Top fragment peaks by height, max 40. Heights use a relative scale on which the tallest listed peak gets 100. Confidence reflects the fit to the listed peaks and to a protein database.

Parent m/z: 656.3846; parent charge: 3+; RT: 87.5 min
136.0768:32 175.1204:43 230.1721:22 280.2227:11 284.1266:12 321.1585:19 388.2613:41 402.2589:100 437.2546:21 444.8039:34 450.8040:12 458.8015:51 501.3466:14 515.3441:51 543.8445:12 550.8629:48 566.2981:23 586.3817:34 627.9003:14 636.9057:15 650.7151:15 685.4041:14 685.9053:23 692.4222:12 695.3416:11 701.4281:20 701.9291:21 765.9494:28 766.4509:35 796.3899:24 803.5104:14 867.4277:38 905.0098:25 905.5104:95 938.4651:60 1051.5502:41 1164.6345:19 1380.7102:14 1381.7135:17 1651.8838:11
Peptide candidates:
* [TMT6plex]-K[TMT6plex]SEILAATEEVYR, 0.99
Mods: a TMT 6/10/11-plex tag on the N-terminus and a TMT 6/10/11-plex tag on K1; Precursor mass error: +9.1 ppm; Backbone bonds with an ion: 10 of 12; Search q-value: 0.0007; Order taken from the database: S2-E3, V11-Y12
Identified fragments: [(402.26, "b3²⁺"), (938.47, "y8"), (458.80, "b4²⁺"), (515.34, "b5²⁺"), (550.86, "b6²⁺"), (175.12, "y1"), (1051.55, "y9"), (867.43, "y7"), (766.45, "b10²⁺+i"), (586.38, "b7²⁺"), (136.08, "imm(Y)"), (765.95, "b10²⁺"), (796.39, "y6"), (566.30, "y4"), (230.17, "intact tag"), (701.93, "b9²⁺+i"), (437.25, "y3"), (701.43, "b9²⁺"), (1164.63, "y10"), (321.16, "y2-NH3"), (1381.71, "y12+i"), (650.72, "precursor-NH3³⁺"), (636.91, "b8²⁺"), (627.90, "b8-H2O²⁺"), (1380.71, "y12"), (803.51, "b3"), (692.42, "b9-H2O²⁺"), (695.34, "y5")]

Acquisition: Derived from Desulfitobacterium hafniense DCB-2. Recorded for this sample: strain: DCB-2; material: cells; extract: OFF-Gel peptide fraction; fraction: 03. Digestion of the proteins employed trypsin. The spectra come from Orbitrap Fusion Lumos, and fragmentation was by HCD.